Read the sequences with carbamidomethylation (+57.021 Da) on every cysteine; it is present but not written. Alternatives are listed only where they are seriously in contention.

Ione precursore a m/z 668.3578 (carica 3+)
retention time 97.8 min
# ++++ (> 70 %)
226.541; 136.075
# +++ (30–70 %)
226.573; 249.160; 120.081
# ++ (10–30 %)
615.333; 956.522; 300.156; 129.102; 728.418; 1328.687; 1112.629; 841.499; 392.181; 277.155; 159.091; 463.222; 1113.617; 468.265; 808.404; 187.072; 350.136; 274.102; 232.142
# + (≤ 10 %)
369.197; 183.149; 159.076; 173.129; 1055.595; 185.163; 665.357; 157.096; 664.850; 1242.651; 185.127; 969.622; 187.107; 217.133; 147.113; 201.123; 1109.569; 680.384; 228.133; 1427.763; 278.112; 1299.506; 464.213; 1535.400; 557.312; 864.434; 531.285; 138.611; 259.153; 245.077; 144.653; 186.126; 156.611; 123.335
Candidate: IYDALVSEGVDIIFVHGR
Confidence: 99%
PTMs: none | Mass error: -0.4 ppm | Matched intensity: 60% | Cleavages seen: 14 of 17 | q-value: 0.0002 | From protein: tRNA-dihydrouridine synthase (Ferpe_0166, H9U9X4) | Protein positions: 150-167 | Precursor neutral mass: 2002.052 Da | Residues the ladder does not order: I1-Y2, S7-E8, G17-R18
Identified fragments: 232.14 is y(2)+, 369.20 is y(3)+, 468.27 is y(4)+, 615.33 is y(5)+, 728.42 is y(6)+, 841.50 is y(7)+, 956.52 is y(8)+, 1055.60 is y(9)+, 1112.63 is y(10)+, 1328.69 is y(12)+, 664.85 is y(12)++, 1427.76 is y(13)+, 277.16 is b(2)+, 392.18 is b(3)+, 463.22 is b(4)+, 249.16 is a(2)+, 129.10 is int. GV-CO, 157.10 is int. GV, 159.08 is int. DA-CO, 185.13 is int. AL, 187.07 is int. DA, 187.11 is int. VS, 274.10 is int. SEG, 300.16 is int. DAL, 350.14 is int. YDA, 120.08 is imm. F, 136.08 is imm. Y, 665.36 is y(12)++ isotope

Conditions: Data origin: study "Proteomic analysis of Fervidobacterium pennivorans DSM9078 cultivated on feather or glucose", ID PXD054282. Organism of origin: Fervidobacterium pennivorans DSM 9078. Sample details: strain: DSM 9078; genome: CP003260. Enzyme: trypsin. Instrument for these spectra: Orbitrap Exploris 480.